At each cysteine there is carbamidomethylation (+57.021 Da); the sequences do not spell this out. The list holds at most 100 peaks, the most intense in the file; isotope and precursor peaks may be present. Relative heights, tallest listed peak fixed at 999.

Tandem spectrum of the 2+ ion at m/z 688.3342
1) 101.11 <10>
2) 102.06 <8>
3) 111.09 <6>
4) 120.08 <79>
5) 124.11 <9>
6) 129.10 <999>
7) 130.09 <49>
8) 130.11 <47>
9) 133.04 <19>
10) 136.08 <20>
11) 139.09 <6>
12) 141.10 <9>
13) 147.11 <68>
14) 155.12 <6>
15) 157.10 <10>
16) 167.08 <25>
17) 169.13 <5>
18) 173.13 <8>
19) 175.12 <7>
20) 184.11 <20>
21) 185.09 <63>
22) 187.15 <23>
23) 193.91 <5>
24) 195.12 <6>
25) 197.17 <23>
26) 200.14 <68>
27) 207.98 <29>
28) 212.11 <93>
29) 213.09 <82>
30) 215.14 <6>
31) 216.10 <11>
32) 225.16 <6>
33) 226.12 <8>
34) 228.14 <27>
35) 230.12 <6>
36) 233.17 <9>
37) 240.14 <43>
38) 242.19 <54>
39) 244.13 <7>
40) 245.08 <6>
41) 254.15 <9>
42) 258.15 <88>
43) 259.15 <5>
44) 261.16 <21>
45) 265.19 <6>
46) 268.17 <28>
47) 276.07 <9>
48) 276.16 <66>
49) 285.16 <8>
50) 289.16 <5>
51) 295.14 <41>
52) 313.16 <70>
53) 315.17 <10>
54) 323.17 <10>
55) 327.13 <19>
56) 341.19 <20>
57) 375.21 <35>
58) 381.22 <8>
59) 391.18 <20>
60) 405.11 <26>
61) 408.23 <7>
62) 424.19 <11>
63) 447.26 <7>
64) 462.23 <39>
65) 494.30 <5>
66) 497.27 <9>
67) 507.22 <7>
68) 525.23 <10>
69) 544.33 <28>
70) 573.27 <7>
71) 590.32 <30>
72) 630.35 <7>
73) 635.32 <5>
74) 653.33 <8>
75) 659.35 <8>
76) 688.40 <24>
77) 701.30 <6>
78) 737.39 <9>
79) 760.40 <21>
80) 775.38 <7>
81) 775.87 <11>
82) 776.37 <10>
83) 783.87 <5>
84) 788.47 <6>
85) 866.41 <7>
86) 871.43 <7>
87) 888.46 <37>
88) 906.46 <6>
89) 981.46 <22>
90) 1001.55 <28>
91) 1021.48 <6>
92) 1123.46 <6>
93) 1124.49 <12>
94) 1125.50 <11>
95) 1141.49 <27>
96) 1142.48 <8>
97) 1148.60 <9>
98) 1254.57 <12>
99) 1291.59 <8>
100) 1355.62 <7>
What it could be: no reliable match
Precursor neutral mass: 1374.654 Da

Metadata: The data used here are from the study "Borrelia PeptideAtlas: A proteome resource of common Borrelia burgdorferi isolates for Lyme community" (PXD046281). The sample comes from Borreliella burgdorferi. Conditions of this sample: strain: B31; time: stationary phase; method: Q Exactive.